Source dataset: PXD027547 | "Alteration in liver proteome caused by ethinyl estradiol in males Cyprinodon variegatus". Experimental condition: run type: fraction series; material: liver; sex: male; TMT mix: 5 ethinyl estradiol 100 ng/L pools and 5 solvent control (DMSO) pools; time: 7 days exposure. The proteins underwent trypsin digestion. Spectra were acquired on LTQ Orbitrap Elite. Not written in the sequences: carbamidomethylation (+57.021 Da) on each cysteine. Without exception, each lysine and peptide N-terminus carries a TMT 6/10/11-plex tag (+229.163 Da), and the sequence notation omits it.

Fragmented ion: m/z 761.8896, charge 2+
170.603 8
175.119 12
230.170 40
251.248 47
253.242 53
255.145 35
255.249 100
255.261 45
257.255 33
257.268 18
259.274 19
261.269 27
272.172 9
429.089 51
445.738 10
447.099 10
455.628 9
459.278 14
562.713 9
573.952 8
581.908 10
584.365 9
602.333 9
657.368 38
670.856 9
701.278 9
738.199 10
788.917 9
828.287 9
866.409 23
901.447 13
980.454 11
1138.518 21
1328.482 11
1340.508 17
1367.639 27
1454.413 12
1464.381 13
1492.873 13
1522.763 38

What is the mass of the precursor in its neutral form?
In daltons, 1521.765, from (m/z − 1.00728) × 2.

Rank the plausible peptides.
* GATYEDGGTGLPR 0.99

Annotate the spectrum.
- 175.119: y1
- 272.172: y2
- 657.368: y7
- 901.447: y9
- 459.278: b3
- 866.409: b6
- 980.454: b8
- 1138.518: b10
- 255.145: y2-NH3
- 1522.763: prec
- 230.170: tag ion

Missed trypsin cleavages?
None were missed.